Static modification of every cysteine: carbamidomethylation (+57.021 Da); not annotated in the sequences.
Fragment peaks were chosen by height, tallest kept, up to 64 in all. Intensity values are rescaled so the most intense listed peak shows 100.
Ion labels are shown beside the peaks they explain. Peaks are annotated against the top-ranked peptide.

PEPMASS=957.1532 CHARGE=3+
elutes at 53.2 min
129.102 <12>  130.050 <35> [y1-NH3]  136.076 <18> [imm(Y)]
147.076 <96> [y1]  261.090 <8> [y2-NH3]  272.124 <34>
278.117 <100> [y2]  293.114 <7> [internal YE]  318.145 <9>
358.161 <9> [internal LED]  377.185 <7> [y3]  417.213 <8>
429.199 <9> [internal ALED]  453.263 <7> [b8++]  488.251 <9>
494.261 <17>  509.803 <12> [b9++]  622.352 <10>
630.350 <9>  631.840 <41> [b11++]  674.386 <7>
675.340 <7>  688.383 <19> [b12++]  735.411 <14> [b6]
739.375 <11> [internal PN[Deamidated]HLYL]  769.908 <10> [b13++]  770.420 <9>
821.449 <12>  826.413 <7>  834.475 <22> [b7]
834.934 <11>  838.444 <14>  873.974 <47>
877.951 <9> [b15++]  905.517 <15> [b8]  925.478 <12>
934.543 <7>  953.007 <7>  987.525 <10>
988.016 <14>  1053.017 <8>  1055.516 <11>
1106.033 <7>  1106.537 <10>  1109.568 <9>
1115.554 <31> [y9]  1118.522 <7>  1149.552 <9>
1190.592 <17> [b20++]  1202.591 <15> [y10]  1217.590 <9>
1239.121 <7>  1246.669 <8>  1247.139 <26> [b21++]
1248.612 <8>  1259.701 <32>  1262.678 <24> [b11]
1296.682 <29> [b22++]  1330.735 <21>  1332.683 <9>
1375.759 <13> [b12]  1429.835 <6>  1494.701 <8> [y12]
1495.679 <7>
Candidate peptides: {"IKHENIVALEDIYESPN[Deamidated]HLYLVMQ": "confident"}
Share of listed intensity explained: 58%
Protein's organism: Homo sapiens
Neutral mass: 2868.438 Da

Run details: Sample origin: Homo sapiens. Fragmentation: HCD.